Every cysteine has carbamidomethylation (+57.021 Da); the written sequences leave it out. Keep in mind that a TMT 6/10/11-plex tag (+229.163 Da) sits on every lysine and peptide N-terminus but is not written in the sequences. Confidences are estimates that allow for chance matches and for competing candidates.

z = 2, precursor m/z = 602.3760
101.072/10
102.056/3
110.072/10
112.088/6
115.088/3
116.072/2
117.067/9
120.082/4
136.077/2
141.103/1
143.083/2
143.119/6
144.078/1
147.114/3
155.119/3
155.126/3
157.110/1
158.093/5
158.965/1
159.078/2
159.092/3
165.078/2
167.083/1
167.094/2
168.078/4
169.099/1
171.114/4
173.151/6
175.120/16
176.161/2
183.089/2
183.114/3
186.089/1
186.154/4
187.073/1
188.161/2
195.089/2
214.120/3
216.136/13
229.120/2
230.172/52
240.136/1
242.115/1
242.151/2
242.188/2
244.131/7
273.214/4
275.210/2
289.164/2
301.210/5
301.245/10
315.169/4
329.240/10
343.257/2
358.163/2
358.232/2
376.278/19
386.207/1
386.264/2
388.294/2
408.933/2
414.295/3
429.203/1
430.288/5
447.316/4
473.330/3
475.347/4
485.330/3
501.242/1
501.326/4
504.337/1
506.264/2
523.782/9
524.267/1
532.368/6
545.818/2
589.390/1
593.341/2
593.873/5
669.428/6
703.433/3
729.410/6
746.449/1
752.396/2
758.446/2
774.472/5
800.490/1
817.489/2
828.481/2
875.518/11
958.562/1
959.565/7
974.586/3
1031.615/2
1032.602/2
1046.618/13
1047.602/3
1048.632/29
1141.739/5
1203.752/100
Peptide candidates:
* VTAGGNVK, probability 98%
PTMs: only the fixed ones | Elemental formula: C47[13C]8H96N12[15N]2O15 | Error: -1.2 ppm | Explained intensity: 43% | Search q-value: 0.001 | Protein match: Predicted RNA-binding protein containing KH domain (H16_A2449, Q0K8Y3) | Residues: 145-152 | Protein's organism: Cupriavidus necator | Neutral mass: 1202.737 Da | Residues whose order the peaks leave open: none
Annotated peaks: cleaved tag at 230.172, a1+ at 301.245, b1+ at 329.240, y1+ at 376.278, b2+ at 430.288, a3+ at 473.330, y2+ at 475.347, b3+ at 501.326, y3+ at 589.390, y5+ at 703.433, b6+ at 729.410, y6+ at 774.472, a7+ at 800.490, b7+ at 828.481, y7+ at 875.518, p+ at 1203.752

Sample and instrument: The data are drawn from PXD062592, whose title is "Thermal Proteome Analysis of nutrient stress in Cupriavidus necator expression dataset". Taxon: Cupriavidus necator H16. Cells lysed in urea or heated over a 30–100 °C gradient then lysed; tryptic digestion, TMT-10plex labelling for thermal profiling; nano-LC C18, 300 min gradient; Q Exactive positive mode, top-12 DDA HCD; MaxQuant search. Recorded for this sample: strain: H16; material: cells. Cleaved with trypsin. Instrument = Q Exactive. The peak lists were processed by MaxQuant, which moves fragments of known charge to their 1+ m/z.